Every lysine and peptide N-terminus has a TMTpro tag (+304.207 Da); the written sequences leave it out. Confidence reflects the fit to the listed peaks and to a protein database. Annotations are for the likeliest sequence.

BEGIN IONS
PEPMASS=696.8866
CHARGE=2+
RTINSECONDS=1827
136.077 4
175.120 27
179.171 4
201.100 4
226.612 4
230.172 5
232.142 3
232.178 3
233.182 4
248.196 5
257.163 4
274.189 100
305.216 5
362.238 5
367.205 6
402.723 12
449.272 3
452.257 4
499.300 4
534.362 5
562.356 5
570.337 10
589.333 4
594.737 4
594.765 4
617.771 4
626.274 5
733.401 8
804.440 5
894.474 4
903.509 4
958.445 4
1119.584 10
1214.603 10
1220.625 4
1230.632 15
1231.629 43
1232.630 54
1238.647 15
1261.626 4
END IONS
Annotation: y1 175.120, y2 274.189, y5 589.333, y8 894.474, b1 362.238, b2 499.300, b3 570.337, b4 733.401, b5 804.440, b5++ 402.723, b6 903.509, b6++ 452.257, b8 1119.584, y2-NH3 257.163, immonium Y 136.077, cleaved tag 305.216
Best match: GHAYAVTDVR
How sure: confident
Elemental formula: C55[13C]7H98N16[15N]2O18; Theoretical neutral mass: 1391.7482 Da; Share of listed intensity explained: 49%; Bond coverage: 8 of 9; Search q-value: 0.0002; Protein: Calpain-5 (Capn5, O08688); Organism: Mus musculus; Measured neutral mass: 1391.759 Da; Stretches of unproven order: T7-D8

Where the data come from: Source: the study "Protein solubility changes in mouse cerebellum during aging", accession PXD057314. Organism: Mus musculus. Recorded for this sample: run type: fraction series; material: cerebellum; fraction: 54. Enzyme: trypsin. Spectra were acquired by HCD fragmentation; the instrument was Orbitrap Exploris 480.